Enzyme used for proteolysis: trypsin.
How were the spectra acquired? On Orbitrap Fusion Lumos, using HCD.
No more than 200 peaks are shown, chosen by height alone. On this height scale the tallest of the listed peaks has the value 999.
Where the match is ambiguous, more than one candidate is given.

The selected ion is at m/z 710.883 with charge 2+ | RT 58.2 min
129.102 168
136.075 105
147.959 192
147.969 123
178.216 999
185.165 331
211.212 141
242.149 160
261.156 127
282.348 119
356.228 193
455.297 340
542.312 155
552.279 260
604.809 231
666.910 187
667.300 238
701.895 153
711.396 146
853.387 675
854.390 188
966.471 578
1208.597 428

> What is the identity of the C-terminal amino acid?
K = lysine.

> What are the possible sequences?
- LVK[GG]IWDYQNK | 99%

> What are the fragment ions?
y2 +NK (261.16); y4 +YQ (552.28); y5 +D (667.30); y6 +W (853.39); y7 +I (966.47); y8 +K[GG] (1208.60); y8^2 (604.81); b3 +LVK[GG] (455.30); y1-H2O (129.10); a2 (185.17); K[GG]I internal (356.23); K[GG]IW internal (542.31); immonium Y (136.08); y6 M+1 (854.39)

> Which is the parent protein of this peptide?
Coatomer subunit beta' (COPB2, P35606), residues 210 to 219.

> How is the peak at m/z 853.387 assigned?
The peak at m/z 853.387 is y6: the last 6 residues (WDYQNK), charge 1+.

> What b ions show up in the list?
b3.

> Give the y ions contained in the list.
y2, y4, y5, y6, y7 and y8.